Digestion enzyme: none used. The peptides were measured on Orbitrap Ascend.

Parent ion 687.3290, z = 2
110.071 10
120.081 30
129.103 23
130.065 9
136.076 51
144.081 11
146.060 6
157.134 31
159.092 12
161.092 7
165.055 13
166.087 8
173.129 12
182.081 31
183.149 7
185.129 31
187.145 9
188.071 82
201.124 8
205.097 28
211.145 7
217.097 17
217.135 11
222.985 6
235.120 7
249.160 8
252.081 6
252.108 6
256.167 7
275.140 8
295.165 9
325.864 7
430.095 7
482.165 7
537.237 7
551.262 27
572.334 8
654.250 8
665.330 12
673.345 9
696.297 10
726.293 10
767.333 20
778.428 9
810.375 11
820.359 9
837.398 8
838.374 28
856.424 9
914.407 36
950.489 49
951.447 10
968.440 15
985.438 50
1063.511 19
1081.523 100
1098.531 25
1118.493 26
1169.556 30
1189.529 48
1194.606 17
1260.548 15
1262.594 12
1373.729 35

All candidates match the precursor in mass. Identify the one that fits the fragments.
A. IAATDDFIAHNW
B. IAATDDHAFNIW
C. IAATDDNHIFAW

C fits best. Matches among the b and y ions: 7 for A, 7 for B and 11 for C.

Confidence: very strong, 99%
Peaks accounted for: 205.097 [y1]; 673.345 [y5]; 1118.493 [y9]; 1189.529 [y10]; 1260.548 [y11]; 185.129 [b2]; 256.167 [b3]; 838.374 [b8]; 951.447 [b9]; 1098.531 [b10]; 1169.556 [b11]; 820.359 [b8-18]; 157.134 [a2]; 810.375 [a8]; 482.165 [int. DDNH]; 110.071 [imm(H)]; 120.081 [imm(F)]; 159.092 [imm(W)]